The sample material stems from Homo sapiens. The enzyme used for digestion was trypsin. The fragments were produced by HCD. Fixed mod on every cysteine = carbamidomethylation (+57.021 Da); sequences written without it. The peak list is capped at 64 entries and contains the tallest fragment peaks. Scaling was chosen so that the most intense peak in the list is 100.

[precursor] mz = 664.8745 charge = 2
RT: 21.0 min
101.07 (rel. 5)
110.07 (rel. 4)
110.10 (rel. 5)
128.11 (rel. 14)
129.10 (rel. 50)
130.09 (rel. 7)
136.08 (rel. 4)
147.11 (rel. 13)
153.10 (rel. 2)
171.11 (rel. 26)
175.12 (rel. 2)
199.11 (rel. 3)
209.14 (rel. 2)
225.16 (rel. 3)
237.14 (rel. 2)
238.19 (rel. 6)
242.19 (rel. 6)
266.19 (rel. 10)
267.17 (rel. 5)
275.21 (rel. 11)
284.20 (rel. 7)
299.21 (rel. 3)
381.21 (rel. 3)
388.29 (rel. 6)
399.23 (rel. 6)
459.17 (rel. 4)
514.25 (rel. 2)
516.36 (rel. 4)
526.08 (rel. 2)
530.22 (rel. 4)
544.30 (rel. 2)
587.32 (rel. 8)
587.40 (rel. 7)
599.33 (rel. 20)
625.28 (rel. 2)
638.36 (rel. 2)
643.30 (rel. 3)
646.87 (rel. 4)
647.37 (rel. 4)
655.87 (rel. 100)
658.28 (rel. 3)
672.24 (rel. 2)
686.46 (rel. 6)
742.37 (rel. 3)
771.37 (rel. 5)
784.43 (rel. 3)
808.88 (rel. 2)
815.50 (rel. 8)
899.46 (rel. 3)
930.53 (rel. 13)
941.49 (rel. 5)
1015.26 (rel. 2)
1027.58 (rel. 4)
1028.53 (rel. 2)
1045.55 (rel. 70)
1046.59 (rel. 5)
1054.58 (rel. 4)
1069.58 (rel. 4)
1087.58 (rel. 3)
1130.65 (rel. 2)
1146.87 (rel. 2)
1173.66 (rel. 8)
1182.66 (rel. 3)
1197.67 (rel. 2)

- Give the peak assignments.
  147.11 [y1 +K]; 275.21 [y2 +K]; 388.29 [y3 +L]; 516.36 [y4 +Q]; 587.40 [y5 +A]; 686.46 [y6 +V]; 815.50 [y7 +E]; 930.53 [y8 +D]; 1045.55 [y9 +D]; 1173.66 [y10 +K]; 587.32 [y10^2]; 284.20 [b2 +(+42.01)-LK]; 399.23 [b3 +D]; 514.25 [b4 +D]; 643.30 [b5 +E]; 742.37 [b6 +V]; 1182.66 [b10]; 129.10 [y1-H2O]; 130.09 [y1-NH3]; 1028.53 [y9-NH3]; 266.19 [b2-H2O]; 267.17 [b2-NH3]; 381.21 [b3-H2O]; 625.28 [b5-H2O]; 128.11 [a1]; 655.87 [prec-H2O^2]; 171.11 [int VA]; 242.19 [int LK]; 459.17 [int DDEV]; 101.07 [imm(Q)]

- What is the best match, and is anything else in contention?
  {"(+42.01)-LKDDEVAQLKK": 0.99}

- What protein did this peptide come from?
  L-lactate dehydrogenase B chain (LDHB, P07195), residues 309 to 319.